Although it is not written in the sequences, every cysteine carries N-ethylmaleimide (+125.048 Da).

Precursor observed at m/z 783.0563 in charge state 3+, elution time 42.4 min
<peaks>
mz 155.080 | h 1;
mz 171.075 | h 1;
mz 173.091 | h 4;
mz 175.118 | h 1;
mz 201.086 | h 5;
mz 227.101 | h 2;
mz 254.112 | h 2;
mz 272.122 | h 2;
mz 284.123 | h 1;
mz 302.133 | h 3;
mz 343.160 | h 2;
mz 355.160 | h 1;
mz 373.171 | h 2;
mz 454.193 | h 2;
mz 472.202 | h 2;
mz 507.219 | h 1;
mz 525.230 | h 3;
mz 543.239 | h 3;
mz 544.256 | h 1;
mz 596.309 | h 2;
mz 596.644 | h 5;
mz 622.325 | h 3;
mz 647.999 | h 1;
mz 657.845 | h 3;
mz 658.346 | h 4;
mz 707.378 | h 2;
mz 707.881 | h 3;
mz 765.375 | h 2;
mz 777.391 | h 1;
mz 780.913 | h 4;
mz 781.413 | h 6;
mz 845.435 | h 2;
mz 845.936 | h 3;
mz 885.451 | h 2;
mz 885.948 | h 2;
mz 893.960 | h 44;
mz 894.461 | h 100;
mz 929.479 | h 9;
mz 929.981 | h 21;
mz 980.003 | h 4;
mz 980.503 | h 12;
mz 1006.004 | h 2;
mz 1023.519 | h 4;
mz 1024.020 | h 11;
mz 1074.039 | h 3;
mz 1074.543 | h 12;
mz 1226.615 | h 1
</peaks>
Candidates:
* AETSTAPEFVAPQPRPPMHQR (prob. 0.99)
PTMs: none | Molecular formula: C102H159N31O31S | Precursor mass error: -2.9 ppm | Explained intensity: 39% | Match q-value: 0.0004
Peaks accounted for: 173.091 (a2), 175.118 (y1), 201.086 (b2), 284.123 (b3-H2O), 302.133 (b3), 472.202 (b5-H2O), 543.239 (b6-H2O), 622.325 (y10²⁺), 657.845 (y11²⁺), 658.346 (y11²⁺ 13C), 707.378 (y12²⁺), 707.881 (y12²⁺ 13C), 765.375 (y6), 780.913 (y13²⁺), 781.413 (y13²⁺ 13C), 845.435 (y14²⁺), 845.936 (y14²⁺ 13C), 885.451 (y15-NH3²⁺), 885.948 (y15-NH3²⁺ 13C), 893.960 (y15²⁺), 929.479 (y16²⁺), 980.003 (y17²⁺), 1023.519 (y18²⁺), 1074.039 (y19²⁺), 1226.615 (y10-NH3)

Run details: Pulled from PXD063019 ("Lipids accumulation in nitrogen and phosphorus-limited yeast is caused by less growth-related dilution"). Organisms in this study: Yarrowia lipolytica and Rhodotorula toruloides. Experimental condition: strain: IFO0880; material: cells; method: label-free data-dependent acquisition, Orbitrap Fusion Lumos. The digestion used trypsin. The technique used to fragment the peptides was HCD.